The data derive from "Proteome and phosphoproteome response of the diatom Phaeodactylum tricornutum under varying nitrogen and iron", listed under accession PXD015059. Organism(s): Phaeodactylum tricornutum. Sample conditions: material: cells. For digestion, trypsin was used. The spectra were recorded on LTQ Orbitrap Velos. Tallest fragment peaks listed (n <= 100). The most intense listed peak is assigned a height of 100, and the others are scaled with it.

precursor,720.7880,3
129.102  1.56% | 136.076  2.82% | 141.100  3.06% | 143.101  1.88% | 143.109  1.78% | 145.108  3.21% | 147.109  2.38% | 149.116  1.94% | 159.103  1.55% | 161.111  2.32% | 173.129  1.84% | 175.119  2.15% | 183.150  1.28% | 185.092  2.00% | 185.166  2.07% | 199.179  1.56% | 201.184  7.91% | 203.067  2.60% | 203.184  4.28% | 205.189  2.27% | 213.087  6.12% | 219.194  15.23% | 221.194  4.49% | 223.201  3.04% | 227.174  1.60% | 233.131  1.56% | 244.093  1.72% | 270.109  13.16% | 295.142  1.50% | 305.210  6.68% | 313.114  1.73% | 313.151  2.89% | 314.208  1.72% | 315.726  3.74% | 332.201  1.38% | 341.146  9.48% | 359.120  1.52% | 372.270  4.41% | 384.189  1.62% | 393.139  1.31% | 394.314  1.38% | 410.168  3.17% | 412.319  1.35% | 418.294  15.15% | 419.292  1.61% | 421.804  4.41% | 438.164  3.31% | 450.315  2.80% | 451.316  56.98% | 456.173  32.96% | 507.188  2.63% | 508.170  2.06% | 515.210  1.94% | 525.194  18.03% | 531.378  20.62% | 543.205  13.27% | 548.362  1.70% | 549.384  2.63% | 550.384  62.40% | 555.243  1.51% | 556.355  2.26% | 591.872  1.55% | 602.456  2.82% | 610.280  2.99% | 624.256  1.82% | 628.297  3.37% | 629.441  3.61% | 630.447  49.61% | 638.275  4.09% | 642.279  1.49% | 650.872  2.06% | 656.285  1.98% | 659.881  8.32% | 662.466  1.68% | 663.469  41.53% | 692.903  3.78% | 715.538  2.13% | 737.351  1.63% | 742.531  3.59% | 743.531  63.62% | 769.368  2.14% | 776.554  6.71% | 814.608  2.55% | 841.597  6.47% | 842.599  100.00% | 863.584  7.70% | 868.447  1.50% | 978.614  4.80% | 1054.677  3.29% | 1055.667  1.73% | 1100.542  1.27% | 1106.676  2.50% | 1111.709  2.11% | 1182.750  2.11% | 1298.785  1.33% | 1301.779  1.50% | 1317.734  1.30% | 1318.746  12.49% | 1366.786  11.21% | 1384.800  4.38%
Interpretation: [+304.2054]-LLVLVPDGADSLLVK[+304.2054] - almost certain
Mods: an iTRAQ 8-plex tag on the N-terminus and an iTRAQ 8-plex tag on K15
Calculated mass: 2159.3391 Da
Bonds covered: 13 of 14
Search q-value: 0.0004
Source protein: Uncharacterized protein (PTTT1_LOCUS36232, A0A8J9TAH5)
Species: Phaeodactylum tricornutum
Measured neutral mass: 2159.342 Da
Annotated peaks: 185.09 (PD-CO internal) | 199.18 (LL-CO internal) | 203.07 (DS internal) | 213.09 (PD internal) | 227.17 (LL internal) | 244.09 (DGA internal) | 270.11 (PDG internal) | 305.21 (whole tag) | 314.21 (SLL internal) | 341.15 (PDGA internal) | 359.12 (DGAD internal) | 418.29 (b1) | 451.32 (y1) | 456.17 (PDGAD internal) | 531.38 (b2) | 543.21 (PDGADS internal) | 550.38 (y2) | 602.46 (a3) | 630.45 (b3) | 650.87 (y10-H2O 2+) | 659.88 (y10 2+) | 663.47 (y3) | 715.54 (a4) | 743.53 (b4) | 776.55 (y4) | 814.61 (a5) | 842.60 (b5) | 863.58 (y5) | 978.61 (y6) | 1054.68 (b7) | 1106.68 (y8) | 1111.71 (b8) | 1182.75 (b9) | 1318.75 (y10) | 1366.79 (b11-H2O) | 1384.80 (b11)